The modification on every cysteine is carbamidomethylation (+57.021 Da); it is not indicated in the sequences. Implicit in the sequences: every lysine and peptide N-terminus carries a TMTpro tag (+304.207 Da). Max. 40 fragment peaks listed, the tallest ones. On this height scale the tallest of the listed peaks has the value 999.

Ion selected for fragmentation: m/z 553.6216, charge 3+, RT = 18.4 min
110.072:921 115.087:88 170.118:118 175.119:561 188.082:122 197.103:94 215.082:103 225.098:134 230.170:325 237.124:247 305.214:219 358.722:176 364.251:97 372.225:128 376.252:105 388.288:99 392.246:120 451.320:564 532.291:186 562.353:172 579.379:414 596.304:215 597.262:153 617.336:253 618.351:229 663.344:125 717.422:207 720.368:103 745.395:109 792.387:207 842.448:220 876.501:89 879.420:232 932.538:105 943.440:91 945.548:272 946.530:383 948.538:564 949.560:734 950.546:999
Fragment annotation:
| m/z | ion |
|---|---|
| 110.072 | immonium H |
| 305.214 | cleaved tag |
| 358.722 | y3++ |
| 364.251 | a1 |
| 392.246 | b1 |
| 451.320 | y1 |
| 532.291 | precursor-CH4SO+++ |
| 562.353 | y2-NH3 |
| 579.379 | y2 |
| 596.304 | b3 |
| 663.344 | b4-CH4SO |
| 792.387 | b5-CH4SO |
| 879.420 | b6-CH4SO |
Candidate: SM(+15.99)GMESHQK (confident)
Modified residues: oxidation on M2
Cleavages seen: 5 of 8
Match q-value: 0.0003

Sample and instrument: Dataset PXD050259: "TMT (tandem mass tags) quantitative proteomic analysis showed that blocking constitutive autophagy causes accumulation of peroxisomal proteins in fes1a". Sample from Arabidopsis thaliana. Nine-day-old seedlings were lysed in SDT buffer, digested with trypsin by FASP, and 100 µg peptides per sample were TMT-labelled. The pooled peptides were fractionated and analysed by LC-MS/MS on a Q Exactive HF. Conditions of this sample: material: seedlings; medium: MS solid medium. enzyme=trypsin. Instrument: Q Exactive HF, HCD.